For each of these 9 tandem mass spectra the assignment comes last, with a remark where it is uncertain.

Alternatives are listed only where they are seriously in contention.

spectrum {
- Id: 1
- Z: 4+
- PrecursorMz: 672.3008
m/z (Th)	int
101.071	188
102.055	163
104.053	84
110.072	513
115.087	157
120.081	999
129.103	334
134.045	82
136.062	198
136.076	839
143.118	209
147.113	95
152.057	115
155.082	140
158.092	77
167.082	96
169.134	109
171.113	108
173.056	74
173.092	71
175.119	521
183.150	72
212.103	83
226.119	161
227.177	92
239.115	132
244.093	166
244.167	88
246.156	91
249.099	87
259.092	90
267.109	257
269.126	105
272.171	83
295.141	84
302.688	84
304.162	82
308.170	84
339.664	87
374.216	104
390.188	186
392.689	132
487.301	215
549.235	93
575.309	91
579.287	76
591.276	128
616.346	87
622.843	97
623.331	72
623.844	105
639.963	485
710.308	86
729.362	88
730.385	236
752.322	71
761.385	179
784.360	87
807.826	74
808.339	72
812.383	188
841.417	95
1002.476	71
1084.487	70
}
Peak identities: y1+ +R = 175.119, y2+ +A = 246.156, y3+ +Q = 374.216, y4+ +L = 487.301, y5+ +E = 616.346, y6+ +N = 730.385, b2+ +HE = 267.109, y1-NH3+ = 158.092, y7-NH3+ = 841.417, b2-H2O+ = 249.099, b7-H2O+ = 752.322, b15-H3PO4++ = 784.360, a2+ = 239.115, internal NE = 244.093, imm. Q = 101.071, imm. E = 102.055, imm. H = 110.072, imm. F = 120.081, imm. Y = 136.076
Assignment: HETSVTDS(ph)PRPSFSGYQNELQAR, probability 25%; alternatively HETS(ph)VTDSPRPSFSGYQNELQAR, probability 20%; alternatively HET(ph)SVTDSPRPSFSGYQNELQAR, probability 15%; alternatively HETSVT(ph)DSPRPSFSGYQNELQAR, probability 15%
The peaks do not settle the modification site.
Neutral mass: 2685.174 Da

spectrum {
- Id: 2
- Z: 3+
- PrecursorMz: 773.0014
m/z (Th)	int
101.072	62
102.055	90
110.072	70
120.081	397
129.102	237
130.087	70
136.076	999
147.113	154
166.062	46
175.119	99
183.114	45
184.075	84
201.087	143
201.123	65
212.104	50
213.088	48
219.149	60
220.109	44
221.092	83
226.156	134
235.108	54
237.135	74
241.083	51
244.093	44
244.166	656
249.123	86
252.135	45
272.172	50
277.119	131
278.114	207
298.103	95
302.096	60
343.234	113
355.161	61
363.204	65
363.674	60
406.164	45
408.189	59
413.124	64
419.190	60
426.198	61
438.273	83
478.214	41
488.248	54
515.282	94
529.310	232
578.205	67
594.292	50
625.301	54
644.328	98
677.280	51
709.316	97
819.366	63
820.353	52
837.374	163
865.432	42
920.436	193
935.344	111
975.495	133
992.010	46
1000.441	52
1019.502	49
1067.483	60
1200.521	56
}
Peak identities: y1+ +K = 147.113, y2+ +P = 244.166, y3+ +V = 343.234, y5+ +GD = 515.282, y6+ +E = 644.328, y8+ +FE = 920.436, y9+ +V = 1019.502, b8+ = 935.344, y1-H2O+ = 129.102, y1-NH3+ = 130.087, y2-H2O+ = 226.156, b3-H3PO4+ = 298.103, b4-H3PO4+ = 426.198, b6-H3PO4+ = 594.292, b7-H3PO4+ = 709.316, b7-H3PO4++ = 355.161, b8-H3PO4+ = 837.374, b8-H3PO4++ = 419.190, b9-H3PO4+ = 1000.441, b11-H3PO4+ = 1200.521, internal AE = 201.087, internal YA = 235.108, internal DQ = 244.093, internal FE-CO = 249.123, internal FE = 277.119, internal EGD = 302.096, internal FEE = 406.164, imm. Q = 101.072, imm. E = 102.055, imm. F = 120.081, imm. Y = 136.076
Assignment: (ac)-AS(ph)DKPADQYAEVFEEGDVPK, probability 99%
Bonds covered: 8 of 19 | Source protein: Pyruvate carboxylase (suc, Q7SHV6) | Neutral mass: 2315.982 Da

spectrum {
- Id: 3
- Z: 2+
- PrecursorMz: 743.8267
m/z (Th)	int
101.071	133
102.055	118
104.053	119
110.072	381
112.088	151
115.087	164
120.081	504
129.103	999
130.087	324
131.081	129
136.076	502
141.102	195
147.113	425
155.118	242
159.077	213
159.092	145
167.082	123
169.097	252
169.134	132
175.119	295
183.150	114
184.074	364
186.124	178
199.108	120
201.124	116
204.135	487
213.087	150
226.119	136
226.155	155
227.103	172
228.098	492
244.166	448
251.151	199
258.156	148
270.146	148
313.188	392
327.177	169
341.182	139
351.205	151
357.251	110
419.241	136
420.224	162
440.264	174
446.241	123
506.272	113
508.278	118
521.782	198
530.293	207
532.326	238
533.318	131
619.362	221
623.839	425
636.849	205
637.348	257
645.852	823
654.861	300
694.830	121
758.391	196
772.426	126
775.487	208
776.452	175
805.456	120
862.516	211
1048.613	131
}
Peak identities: y1+ +K = 147.113, y2+ +G = 204.135, y3+ +F = 351.205, b2+ +RT = 258.156, y1-H2O+ = 129.103, y1-NH3+ = 130.087, y2-H2O+ = 186.124, y4-H3PO4+ = 420.224, y5-H3PO4+ = 533.318, b3-H3PO4+ = 327.177, b4-H3PO4+ = 440.264, b7-H3PO4+ = 758.391, parent-H3PO4++ = 694.830, imm. R-NH3 = 112.088, imm. F = 120.081
Assignment: RTS(ph)LFGNLS(ph)FGK, probability 95%
Bonds covered: 4 of 11 | Source protein: PH domain-containing protein (NCU00935, Q7SFB2) | Neutral mass: 1485.639 Da

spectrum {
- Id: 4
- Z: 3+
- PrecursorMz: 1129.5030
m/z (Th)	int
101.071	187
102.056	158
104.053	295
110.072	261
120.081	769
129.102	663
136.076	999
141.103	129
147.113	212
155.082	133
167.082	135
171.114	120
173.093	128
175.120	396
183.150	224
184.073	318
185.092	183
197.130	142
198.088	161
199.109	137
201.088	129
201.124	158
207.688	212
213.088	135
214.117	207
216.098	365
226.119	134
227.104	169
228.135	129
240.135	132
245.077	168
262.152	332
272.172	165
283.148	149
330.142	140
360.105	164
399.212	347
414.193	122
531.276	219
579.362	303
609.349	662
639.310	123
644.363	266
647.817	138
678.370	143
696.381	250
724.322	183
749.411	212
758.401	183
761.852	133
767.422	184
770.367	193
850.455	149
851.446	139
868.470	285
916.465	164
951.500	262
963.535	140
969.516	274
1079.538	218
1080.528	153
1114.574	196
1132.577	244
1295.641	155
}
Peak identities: y1+ +R = 175.120, y2+ +S = 262.152, y3+ +H = 399.212, y5+ +PI = 609.349, y6+ +S = 696.381, y7+ +A = 767.422, y8+ +T = 868.470, y9+ +T = 969.516, y10+ +Y = 1132.577, y11+ +Y = 1295.641, y13++ +DE = 770.367, b5+ = 531.276, b6+ +I = 644.363, b7+ +N = 758.401, b9+ +TG = 916.465, b10+ +Y = 1079.538, y6-H2O+ = 678.370, y7-H2O+ = 749.411, y8-H2O+ = 850.455, y8-NH3+ = 851.446, y9-H2O+ = 951.500, y10-H2O+ = 1114.574, y13-NH3++ = 761.852, b3-H2O+ = 283.148, b4-H2O+ = 414.193, internal TA-H2O = 155.082, internal SP-H2O = 167.082, internal TA = 173.093, internal SP = 185.092, internal NT-H2O = 198.088, internal NT = 216.098, internal IN = 228.135, internal DE = 245.077, internal DDE = 360.105, imm. E = 102.056, imm. M = 104.053, imm. H = 110.072, imm. Y = 136.076
Assignment: RGSMVINTGYNT(ph)NMIDDEYYTTASPIHSR, probability 85%; alternatively RGSMVINTGYNTNMIDDEYYTTAS(ph)PIHSR, probability 5%
The peaks do not settle the modification site.
Bonds covered: 16 of 28 | Source protein: Uncharacterized protein (NCU01487, Q7RXU5) | Neutral mass: 3385.487 Da

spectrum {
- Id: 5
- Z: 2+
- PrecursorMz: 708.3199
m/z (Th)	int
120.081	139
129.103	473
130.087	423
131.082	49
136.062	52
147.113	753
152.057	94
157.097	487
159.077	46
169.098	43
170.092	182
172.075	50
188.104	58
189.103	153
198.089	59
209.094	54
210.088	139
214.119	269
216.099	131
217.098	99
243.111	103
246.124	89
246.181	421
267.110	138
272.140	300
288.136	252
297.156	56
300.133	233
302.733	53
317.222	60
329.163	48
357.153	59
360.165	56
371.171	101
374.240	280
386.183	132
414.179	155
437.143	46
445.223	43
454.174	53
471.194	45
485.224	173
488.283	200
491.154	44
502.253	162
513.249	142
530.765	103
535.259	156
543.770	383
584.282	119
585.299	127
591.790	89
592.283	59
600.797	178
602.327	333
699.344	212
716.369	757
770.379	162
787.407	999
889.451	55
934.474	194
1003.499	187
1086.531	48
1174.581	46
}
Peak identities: y1+ +K = 147.113, y2+ +V = 246.181, y3+ +A = 317.222, y4+ +G = 374.240, y5+ +N = 488.283, y6+ +N = 602.327, y7+ +N = 716.369, y8+ +A = 787.407, y9+ +F = 934.474, b2+ +VG = 157.097, b3+ +G = 214.119, y1-NH3+ = 130.087, y6-NH3+ = 585.299, y7-NH3+ = 699.344, y8-NH3+ = 770.379, y10-H3PO4+ = 1003.499, y10-H3PO4++ = 502.253, b4-H2O+ = 297.156, a2+ = 129.103, internal GT-CO = 131.082, internal GT = 159.077, internal GGT-H2O = 198.089, internal GGT = 216.099, internal NGA = 243.111, internal ANN = 300.133, internal NNGA = 357.153, imm. F = 120.081
Assignment: VGGTS(ph)FANNNGAVK, probability 95%
Bonds covered: 11 of 13 | Source protein: Protein ras-1 (ras-1, P22126) | Neutral mass: 1414.625 Da

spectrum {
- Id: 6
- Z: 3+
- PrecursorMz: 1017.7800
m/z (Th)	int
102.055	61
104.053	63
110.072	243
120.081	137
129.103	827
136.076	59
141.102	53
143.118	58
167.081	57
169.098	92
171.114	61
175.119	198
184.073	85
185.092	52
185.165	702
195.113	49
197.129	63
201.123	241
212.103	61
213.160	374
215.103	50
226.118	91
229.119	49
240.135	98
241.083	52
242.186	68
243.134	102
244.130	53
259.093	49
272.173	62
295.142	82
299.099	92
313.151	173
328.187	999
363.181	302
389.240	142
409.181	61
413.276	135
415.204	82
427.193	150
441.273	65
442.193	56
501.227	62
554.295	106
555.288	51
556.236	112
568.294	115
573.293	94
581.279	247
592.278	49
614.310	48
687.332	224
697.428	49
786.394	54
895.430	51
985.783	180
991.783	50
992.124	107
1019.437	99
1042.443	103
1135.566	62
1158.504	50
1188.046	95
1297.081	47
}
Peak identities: y3+ +KEL = 389.240, b2+ +IV = 213.160, b3+ +D = 328.187, b4+ +I = 441.273, b6+ +KQ = 697.428, b10+ = 1135.566, b10++ = 568.294, y2-H2O+ = 243.134, y5-H3PO4+ = 573.293, y6-H3PO4+ = 687.332, y7-H3PO4+ = 786.394, a2+ = 185.165, a4+ = 413.276, imm. E = 102.055, imm. M = 104.053, imm. H = 110.072
Assignment: IVDIKQEDGHMQNGTEEENVNS(ph)DKEL, probability 90%
Bonds covered: 6 of 25 | Source protein: Uncharacterized protein (NCU08922, Q1K668) | Neutral mass: 3050.318 Da

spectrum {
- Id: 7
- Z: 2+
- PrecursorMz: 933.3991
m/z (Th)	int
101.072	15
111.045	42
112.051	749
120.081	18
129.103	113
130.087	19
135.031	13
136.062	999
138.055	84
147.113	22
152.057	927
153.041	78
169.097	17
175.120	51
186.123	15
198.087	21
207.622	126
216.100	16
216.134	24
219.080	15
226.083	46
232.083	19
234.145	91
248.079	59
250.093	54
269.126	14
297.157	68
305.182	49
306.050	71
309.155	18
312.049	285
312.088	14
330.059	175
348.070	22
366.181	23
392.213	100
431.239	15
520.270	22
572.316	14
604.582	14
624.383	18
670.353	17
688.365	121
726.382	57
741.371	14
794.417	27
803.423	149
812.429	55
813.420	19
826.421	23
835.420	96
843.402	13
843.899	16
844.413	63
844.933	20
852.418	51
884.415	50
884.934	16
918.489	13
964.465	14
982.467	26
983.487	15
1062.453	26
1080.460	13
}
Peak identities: y1+ +K = 147.113, y2+ +S = 234.145, y3+ +A = 305.182, y4+ +S = 392.213, y5+ +Q = 520.270, y7+ +PA = 688.365, b2+ +AM(ox) = 219.080, y1-H2O+ = 129.103, y1-NH3+ = 130.087, y2-H2O+ = 216.134, y7-H2O+ = 670.353, b7-H3PO4+ = 741.371, b10-H3PO4+ = 1080.460, parent-H3PO4++ = 884.415, imm. Q = 101.072
Assignment: AM(ox)PS(ph)RSLSAT(ph)PAQSASK, probability 25%; alternatively AM(ox)PSRS(ph)LSAT(ph)PAQSASK, probability 25%; alternatively AM(ox)PSRSLS(ph)AT(ph)PAQSASK, probability 20%; alternatively AM(ox)PS(ph)RSLS(ph)ATPAQSASK, probability 10%
The peaks do not settle the modification site.
Neutral mass: 1864.784 Da

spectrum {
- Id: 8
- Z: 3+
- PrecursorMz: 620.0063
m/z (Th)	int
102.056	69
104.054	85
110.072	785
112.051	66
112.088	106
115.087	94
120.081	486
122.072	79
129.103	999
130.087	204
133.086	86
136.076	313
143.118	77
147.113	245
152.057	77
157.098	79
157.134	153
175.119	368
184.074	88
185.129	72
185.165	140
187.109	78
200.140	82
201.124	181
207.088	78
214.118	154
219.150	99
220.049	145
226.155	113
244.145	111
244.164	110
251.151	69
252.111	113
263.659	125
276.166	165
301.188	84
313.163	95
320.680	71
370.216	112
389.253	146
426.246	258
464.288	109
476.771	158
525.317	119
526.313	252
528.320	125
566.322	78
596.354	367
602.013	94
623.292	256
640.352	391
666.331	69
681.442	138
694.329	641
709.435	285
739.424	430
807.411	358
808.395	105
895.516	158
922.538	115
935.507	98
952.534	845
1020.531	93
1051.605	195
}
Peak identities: y1+ +R = 175.119, y2+ +T = 276.166, y3+ +L = 389.253, y4+ +H = 526.313, y4++ = 263.659, y5+ +N = 640.352, y5++ = 320.680, y6+ +V = 739.424, y6++ = 370.216, y8+ +GV = 895.516, y9+ +G = 952.534, y9++ = 476.771, y10+ +V = 1051.605, b2+ +RS = 244.145, b5+ +S(ph)IV = 623.292, b6+ +A = 694.329, b7+ +L = 807.411, b10+ +VGG = 1020.531, y9-NH3+ = 935.507, b3-H3PO4+ = 313.163, b4-H3PO4+ = 426.246, b5-H3PO4+ = 525.317, b6-H3PO4+ = 596.354, b7-H3PO4+ = 709.435, b10-H3PO4+ = 922.538, a6+ = 666.331, internal VG-CO = 129.103, internal VG = 157.098, internal AL-CO = 157.134, internal AL = 185.129, internal VN = 214.118, internal HL = 251.151, internal NH = 252.111, imm. H = 110.072, imm. R-NH3 = 112.088
Assignment: RSS(ph)IVALVGGVVNHLTR, probability 75%; alternatively RS(ph)SIVALVGGVVNHLTR, probability 25%
The peaks do not settle the modification site.
Source protein: Gag1-like clamp domain-containing protein (NCU15834, V5IR52) | Neutral mass: 1856.997 Da

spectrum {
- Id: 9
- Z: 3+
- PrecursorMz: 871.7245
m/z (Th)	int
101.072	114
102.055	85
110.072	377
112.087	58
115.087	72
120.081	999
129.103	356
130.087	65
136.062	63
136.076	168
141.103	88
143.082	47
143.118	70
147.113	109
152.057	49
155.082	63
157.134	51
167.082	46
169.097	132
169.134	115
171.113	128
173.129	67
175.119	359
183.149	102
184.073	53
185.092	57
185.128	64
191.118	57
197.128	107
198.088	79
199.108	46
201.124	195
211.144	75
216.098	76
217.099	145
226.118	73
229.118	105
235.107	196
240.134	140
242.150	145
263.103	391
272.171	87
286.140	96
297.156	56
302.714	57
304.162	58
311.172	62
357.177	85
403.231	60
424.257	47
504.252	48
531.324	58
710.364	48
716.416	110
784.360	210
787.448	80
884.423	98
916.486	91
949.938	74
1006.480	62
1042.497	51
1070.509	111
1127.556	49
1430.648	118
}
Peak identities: y1+ +R = 175.119, y2+ +E = 304.162, y3+ +V = 403.231, y4+ +K = 531.324, y7+ +AGQ = 787.448, y8+ +E = 916.486, b2+ +FD = 263.103, y14-H3PO4+ = 1430.648, y15-H3PO4++ = 784.360, y17-H3PO4++ = 884.423, y18-H3PO4++ = 949.938, y19-H3PO4++ = 1006.480, y21-H3PO4++ = 1070.509, a2+ = 235.107, internal LG-CO = 143.118, internal AL-CO = 157.134, internal LG = 171.113, internal SL-CO = 173.129, internal AL = 185.128, internal SL = 201.124, internal DL = 229.118, internal LGA = 242.150, internal DLG = 286.140, internal DLGA = 357.177, imm. Q = 101.072, imm. E = 102.055, imm. H = 110.072, imm. R-NH3 = 112.087, imm. F = 120.081
Assignment: FDLGALMSLHGES(ph)GSDEAGQKVER, probability 50%; alternatively FDLGALMSLHGESGS(ph)DEAGQKVER, probability 45%
The peaks do not settle the modification site.
Source protein: Small ribosomal subunit protein eS1 (rps1, Q871N9) | Neutral mass: 2612.152 Da

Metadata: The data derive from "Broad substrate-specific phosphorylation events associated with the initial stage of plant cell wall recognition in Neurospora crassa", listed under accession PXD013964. The sample was obtained from Neurospora crassa. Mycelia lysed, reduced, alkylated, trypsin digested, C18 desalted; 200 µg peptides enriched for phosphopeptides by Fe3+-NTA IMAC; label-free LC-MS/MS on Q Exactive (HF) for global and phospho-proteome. The enzyme used for digestion was trypsin.